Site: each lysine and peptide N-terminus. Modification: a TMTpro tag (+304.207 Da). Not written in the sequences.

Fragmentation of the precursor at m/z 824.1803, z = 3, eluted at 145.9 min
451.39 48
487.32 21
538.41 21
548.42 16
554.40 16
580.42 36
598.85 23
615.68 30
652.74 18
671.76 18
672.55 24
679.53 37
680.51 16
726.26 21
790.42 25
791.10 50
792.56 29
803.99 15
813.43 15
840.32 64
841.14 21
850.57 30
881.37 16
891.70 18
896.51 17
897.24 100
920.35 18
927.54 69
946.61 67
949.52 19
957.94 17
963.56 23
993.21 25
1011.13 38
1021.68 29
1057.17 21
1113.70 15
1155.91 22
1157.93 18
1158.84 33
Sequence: LKPWGLFEVLVEK 99%
Formula: C101[13C]21H195N19[15N]6O27
Calculated mass: 2469.5181 Da
Precursor error: +0.4 ppm
Share of listed intensity explained: 31%
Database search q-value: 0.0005
Protein: SRSF protein kinase 1 (SRPK1, Q96SB4)
Protein positions: 603-615
Neutral mass: 2469.519 Da
Order not fixed by the main ion series: L1-K2, P3-L6
Ions assigned:
451.39: y1
580.42: y2
679.53: y3
792.56: y4
891.70: y5
850.57: b2
652.74: b6 2+
726.26: b7 2+
790.42: b8 2+
840.32: b9 2+
896.51: b10 2+
680.51: y3 iso1

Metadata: The sample is from Homo sapiens. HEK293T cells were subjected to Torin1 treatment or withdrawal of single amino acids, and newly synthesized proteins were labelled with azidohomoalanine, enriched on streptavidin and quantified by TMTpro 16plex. Sample details: strain: HEK293T; material: cultured cells; extract: AHA-labelled newly synthesized proteins, streptavidin enrichment. Proteolysis was carried out with trypsin. Acquired on Orbitrap Fusion Lumos with CID. Low-resolution MS/MS; allow 0.5 m/z on fragment masses.